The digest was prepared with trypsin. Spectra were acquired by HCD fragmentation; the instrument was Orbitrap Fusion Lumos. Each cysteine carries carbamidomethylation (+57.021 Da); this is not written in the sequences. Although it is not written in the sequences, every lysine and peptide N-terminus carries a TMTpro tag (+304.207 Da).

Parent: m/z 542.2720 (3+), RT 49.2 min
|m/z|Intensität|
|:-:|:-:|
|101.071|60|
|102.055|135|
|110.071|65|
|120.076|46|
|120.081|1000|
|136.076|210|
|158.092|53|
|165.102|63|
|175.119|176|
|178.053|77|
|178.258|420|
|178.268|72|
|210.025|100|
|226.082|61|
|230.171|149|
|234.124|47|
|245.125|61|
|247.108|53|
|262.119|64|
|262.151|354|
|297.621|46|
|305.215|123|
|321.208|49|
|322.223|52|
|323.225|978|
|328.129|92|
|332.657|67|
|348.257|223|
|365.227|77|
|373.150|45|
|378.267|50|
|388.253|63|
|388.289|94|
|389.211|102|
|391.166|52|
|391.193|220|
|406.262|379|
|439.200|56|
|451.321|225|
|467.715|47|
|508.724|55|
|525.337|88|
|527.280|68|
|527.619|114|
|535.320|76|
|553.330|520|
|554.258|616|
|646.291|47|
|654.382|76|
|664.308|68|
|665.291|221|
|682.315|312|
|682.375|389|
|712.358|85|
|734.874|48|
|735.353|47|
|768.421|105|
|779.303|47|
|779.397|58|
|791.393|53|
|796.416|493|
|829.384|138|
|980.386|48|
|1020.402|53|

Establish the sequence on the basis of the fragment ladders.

Precursor m/z 542.2720 at 3+ works out to 1623.794 Da neutral mass.

y ions: C-terminus first, starting mass water plus a proton (19.018):
y1 175.119: +156.101 = R
y2 262.151: +87.032 = S
y3 391.193: +129.042 = E
y4 554.258: +163.065 = Y
y5 682.315: +128.057 = Q
y6 829.384: +147.069 = F
From the last y ion to the whole peptide (MH+): 795.42 = a stretch that the mass alone does not identify

b ions: N-terminus first, starting mass one proton (1.007):
b1 406.262: +405.255 = T with the terminal +304.21
b2 553.330: +147.068 = F
b3 682.375: +129.045 = E
b4 796.416: +114.041 = N

The peptide comes out as TFENFQYESR, calculated mass 1623.785 Da.

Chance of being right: 99%
Annotation: 175.12 -> y1; 262.15 -> y2; 391.19 -> y3; 554.26 -> y4; 682.32 -> y5; 829.38 -> y6; 406.26 -> b1; 553.33 -> b2; 682.38 -> b3; 796.42 -> b4; 158.09 -> y1-NH3; 245.13 -> y2-NH3; 664.31 -> y5-H2O; 665.29 -> y5-NH3; 332.66 -> y5-H2O²⁺; 535.32 -> b2-H2O; 779.40 -> b4-NH3; 378.27 -> a1; 525.34 -> a2; 654.38 -> a3; 768.42 -> a4; 234.12 -> internal NF-CO; 262.12 -> internal NF; 439.20 -> internal FQY; 101.07 -> imm Q; 102.06 -> imm E; 120.08 -> imm F; 136.08 -> imm Y; 305.22 -> intact tag